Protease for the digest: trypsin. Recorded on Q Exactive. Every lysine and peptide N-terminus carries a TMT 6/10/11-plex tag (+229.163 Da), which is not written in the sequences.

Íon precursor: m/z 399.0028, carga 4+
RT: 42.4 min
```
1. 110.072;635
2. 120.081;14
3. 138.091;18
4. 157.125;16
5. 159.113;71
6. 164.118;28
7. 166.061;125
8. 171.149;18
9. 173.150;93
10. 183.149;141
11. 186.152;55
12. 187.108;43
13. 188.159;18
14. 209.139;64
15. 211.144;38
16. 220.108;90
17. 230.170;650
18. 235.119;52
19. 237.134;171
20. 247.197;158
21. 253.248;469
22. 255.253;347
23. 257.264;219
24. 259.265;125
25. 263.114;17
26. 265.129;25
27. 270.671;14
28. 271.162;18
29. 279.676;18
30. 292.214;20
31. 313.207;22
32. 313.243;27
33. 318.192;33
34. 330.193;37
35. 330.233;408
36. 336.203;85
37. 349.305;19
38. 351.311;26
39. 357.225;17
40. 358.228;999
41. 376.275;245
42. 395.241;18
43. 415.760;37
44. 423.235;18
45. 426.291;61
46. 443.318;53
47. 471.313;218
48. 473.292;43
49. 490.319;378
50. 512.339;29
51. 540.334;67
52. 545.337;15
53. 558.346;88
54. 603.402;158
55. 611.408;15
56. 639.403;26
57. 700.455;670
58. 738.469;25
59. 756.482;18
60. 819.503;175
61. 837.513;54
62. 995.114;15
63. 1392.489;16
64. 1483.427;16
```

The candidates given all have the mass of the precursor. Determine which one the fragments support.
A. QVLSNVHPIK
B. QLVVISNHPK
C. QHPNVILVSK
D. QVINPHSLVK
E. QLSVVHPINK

E (QLSVVHPINK). Matched b and y ions stand at 2 for A, 4 for B, 2 for C, 2 for D and 9 for E.

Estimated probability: 99%
Assigned peaks: {"376.275": "y1", "490.319": "y2", "603.402": "y3", "700.455": "y4", "837.513": "y5", "358.228": "b1", "471.313": "b2", "558.346": "b3", "756.482": "b5", "473.292": "y2-NH3", "540.334": "b3-H2O", "639.403": "b4-H2O", "738.469": "b5-H2O", "330.233": "a1", "443.318": "a2", "159.113": "SV-CO internal", "183.149": "PI-CO internal", "187.108": "SV internal", "209.139": "VH-CO internal", "211.144": "PI internal", "235.119": "HP internal", "237.134": "VH internal", "336.203": "VVH internal", "423.235": "SVVH internal", "110.072": "imm. H", "230.170": "intact tag"}